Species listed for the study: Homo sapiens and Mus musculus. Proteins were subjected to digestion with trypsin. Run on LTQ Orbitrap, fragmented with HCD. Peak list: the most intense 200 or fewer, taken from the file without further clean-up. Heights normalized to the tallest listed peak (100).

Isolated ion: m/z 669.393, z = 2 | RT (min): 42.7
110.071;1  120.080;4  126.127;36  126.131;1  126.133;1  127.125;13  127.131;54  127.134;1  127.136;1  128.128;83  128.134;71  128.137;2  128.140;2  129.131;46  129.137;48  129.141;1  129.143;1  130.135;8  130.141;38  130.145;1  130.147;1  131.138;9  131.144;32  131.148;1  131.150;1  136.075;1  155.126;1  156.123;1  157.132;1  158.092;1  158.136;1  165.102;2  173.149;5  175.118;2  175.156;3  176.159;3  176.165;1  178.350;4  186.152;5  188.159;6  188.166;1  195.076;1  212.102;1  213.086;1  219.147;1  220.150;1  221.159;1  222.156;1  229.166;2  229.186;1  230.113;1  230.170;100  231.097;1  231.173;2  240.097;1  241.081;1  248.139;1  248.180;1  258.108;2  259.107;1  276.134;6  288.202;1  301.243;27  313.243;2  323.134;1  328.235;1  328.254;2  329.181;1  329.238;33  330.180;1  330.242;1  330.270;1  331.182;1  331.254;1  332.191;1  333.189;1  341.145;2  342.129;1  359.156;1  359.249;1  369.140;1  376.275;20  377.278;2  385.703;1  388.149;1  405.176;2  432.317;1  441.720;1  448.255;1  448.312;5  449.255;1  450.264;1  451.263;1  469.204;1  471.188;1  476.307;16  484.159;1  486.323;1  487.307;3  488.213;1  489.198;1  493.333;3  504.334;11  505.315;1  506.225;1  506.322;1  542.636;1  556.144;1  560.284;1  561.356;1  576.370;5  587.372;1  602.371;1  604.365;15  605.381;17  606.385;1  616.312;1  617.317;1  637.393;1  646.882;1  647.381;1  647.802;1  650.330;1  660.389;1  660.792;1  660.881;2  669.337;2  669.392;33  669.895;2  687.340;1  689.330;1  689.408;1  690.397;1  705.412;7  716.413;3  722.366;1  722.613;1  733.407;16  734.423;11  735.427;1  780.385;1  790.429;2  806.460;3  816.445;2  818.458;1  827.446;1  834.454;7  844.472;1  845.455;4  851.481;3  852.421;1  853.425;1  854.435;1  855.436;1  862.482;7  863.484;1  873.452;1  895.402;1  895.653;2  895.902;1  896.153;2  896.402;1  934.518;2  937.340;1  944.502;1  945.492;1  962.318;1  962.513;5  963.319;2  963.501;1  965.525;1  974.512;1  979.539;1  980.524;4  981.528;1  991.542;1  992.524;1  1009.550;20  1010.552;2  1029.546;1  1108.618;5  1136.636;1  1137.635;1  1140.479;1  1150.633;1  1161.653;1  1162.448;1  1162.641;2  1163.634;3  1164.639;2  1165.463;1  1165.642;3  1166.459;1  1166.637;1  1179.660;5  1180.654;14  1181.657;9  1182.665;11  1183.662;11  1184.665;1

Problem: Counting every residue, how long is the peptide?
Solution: A total of 7 residues.

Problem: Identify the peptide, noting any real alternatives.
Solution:
1) [+229.1629]-VFQETQK[+229.1629] (prob. 99%)

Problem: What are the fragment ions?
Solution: intact tag 230.170, reporter 128.128, reporter 128.134, reporter 127.131, reporter 129.137, reporter 129.131, reporter 130.141, reporter 126.127, precursor++ 669.392, b1 329.238, reporter 131.144, a1 301.243, y1 376.275, y6 1009.550, y3 605.381, b4 733.407, b2 476.307, b3 604.365, reporter 127.125, y4 734.423, y2 504.334, reporter 131.138, reporter 130.135, y5 862.482, a4 705.412, b5 834.454, int FQ 276.134, a3 576.370, b6 962.513, a2 448.312, immonium F 120.080, y5-NH3 845.455, y2-NH3 487.307, y4-H2O 716.413, a5 806.460, b5-H2O 816.445, a6 934.518, int FQE 405.176, precursor-NH3++ 660.881, intact tag iso1 231.173, reporter 128.137, reporter 128.140, precursor++ iso1 669.895, int QET-H2O 341.145, int QE 258.108, y1 iso1 377.278, y6 iso1 1010.552, int TQ 230.113, y5-H2O 844.472, int TQ-H2O 212.102, int QET 359.156, y6-H2O 991.542, y2-H2O 486.323, b6-H2O 944.502, reporter 129.143, reporter 127.136, reporter 127.134, int FQET 506.225, y3-H2O 587.372, reporter 129.141, y6-NH3 992.524, precursor-H2O++ 660.389, y1-NH3 359.249, reporter 126.131, reporter 130.147, y4 iso1 735.427, y3 iso1 606.385, b1 iso1 330.242, y5 iso1 863.484, reporter 126.133, int ET-H2O 213.086, reporter 131.150, int QE-H2O 240.097, b6-NH3 945.492, reporter 130.145, int FQ-CO 248.139, reporter 131.148, int ET 231.097

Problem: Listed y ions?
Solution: y1, y2, y3, y4, y5 and y6.

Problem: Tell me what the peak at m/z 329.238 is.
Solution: At m/z 329.238 the ion is b1, which denotes the first residue (V), charge 1+.